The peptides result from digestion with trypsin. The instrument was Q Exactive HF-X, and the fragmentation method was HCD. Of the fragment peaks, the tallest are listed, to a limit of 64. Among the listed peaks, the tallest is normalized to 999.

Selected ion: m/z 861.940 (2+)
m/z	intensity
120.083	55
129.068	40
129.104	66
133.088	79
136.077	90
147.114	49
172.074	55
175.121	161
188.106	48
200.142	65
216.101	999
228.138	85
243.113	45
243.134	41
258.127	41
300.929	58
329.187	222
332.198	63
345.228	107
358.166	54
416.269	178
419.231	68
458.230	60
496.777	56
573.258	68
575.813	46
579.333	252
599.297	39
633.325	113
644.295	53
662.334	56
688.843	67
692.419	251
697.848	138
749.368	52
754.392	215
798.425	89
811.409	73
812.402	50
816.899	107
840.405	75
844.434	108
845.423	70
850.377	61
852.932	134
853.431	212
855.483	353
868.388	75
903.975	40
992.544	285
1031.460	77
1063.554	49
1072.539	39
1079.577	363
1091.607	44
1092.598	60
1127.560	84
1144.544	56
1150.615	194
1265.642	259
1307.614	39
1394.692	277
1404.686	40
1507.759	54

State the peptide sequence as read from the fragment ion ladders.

For the precursor at m/z 861.940 in charge state 2+, the neutral mass is 1721.865 Da.

We read the y series from the C-terminus, starting from water plus a proton (19.018):
y1 175.121: +156.103 = R
y3 345.228: +170.107 = perhaps A + V, or G + L/I (order unknown)
y4 416.269: +71.041 = A
y5 579.333: +163.064 = Y
y6 692.419: +113.086 = L/I
y7 855.483: +163.064 = Y
y8 992.544: +137.061 = H
y9 1079.577: +87.033 = S
y10 1150.615: +71.038 = A
y11 1265.642: +115.027 = D
y12 1394.692: +129.050 = E
From the final y ion to the full peptide (MH+): 328.18 = a stretch that the mass alone does not identify

b fragments, read from the N-terminus, starting with one proton (1.007):
b2 216.101: +215.094 = perhaps N + T, or Q + S (order unknown)
b3 329.187: +113.086 = L/I
b4 458.230: +129.043 = E
b5 573.258: +115.028 = D
b6 644.295: +71.037 = A
b8 868.388: +224.093 = perhaps H + S (order unknown)
b9 1031.460: +163.072 = Y
b10 1144.544: +113.084 = L/I
b11 1307.614: +163.070 = Y

Partial sequence: [215.094]LEDASHYLYA[170.107]R. Read L as L or I.

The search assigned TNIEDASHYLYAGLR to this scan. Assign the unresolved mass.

215.094: TN, 215.091 by calculation
170.107: GL, 170.106 by calculation
The peptide's calculated mass is 1721.837 Da.

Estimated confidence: very strong, 99%
Assigned peaks: b2 (216.10); y9 (1079.58); y7 (855.48); y8 (992.54); y12 (1394.69); y11 (1265.64); y5 (579.33); y6 (692.42); b3 (329.19); y13(2+) (754.39); prec-17(2+) (853.43); y10 (1150.62); y4 (416.27); y1 (175.12); y12(2+) (697.85); prec-18(2+) (852.93); y11(2+) (633.33); y3 (345.23); imm. Y (136.08); int(NI) (228.14); b9 (1031.46); b8 (868.39); y14(2+) (811.41); b5 (573.26); y12-18(2+) (688.84); int(NI-28) (200.14); b8-18 (850.38); b4 (458.23); y8(2+) (496.78); b10 (1144.54); int(IED) (358.17); b6 (644.30); a2 (188.11); y10(2+) (575.81); int(AG) (129.07); b11 (1307.61)